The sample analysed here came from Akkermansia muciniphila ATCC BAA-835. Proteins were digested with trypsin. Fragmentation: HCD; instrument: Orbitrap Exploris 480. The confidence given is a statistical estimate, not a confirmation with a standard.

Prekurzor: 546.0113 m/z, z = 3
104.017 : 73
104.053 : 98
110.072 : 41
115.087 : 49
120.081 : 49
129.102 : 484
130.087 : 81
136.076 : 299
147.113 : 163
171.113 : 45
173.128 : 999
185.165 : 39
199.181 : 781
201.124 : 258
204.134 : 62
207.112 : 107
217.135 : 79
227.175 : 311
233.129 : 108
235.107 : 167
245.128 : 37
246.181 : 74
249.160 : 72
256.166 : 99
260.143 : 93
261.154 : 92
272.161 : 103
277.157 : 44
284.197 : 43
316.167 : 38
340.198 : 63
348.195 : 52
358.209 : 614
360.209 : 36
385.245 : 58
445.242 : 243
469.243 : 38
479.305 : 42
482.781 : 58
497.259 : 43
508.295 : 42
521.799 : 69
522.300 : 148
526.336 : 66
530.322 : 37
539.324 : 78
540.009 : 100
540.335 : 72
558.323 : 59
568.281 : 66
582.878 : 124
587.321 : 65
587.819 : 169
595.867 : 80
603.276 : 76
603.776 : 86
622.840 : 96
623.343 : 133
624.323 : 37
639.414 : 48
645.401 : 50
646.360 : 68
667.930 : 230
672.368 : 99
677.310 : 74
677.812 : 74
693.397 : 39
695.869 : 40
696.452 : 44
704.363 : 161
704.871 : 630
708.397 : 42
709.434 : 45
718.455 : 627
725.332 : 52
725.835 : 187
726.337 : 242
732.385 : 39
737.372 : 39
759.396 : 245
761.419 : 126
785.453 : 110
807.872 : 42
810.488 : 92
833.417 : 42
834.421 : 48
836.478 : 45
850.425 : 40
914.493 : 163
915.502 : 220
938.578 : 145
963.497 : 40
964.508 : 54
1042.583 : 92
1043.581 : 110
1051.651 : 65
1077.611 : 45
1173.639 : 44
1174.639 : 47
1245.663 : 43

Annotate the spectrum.
147.11 y1 +K, 246.18 y2 +V, 810.49 y7, 938.58 y8 +K, 526.34 y9^2+ +L, 582.88 y10^2+ +L, 639.41 y11^2+ +L, 667.93 y12^2+ +G, 718.46 y13^2+ +T, 479.31 y13^3+, 201.12 b2 +SL, 539.32 b10^2+, 129.10 y1-18, 130.09 y1-17, 530.32 b10-18^2+, 173.13 a2, 540.01 p-18^3+, 540.34 p-17^3+, 272.16 internal LTG, 284.20 internal GLL, 385.25 internal LTGL, 110.07 Imm-H

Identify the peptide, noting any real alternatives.
1. SLTGLLLKNHSILVK (secure, 99%)
Likely co-fragmented peptide: ILYAMKELNLSPGGK [z=3] - 204.13 y2, 227.18 b2, 261.15 y3, 358.21 y4, 445.24 y5, 558.32 y6, 672.37 y7, 785.45 y8, 914.49 y9, 1173.64 y11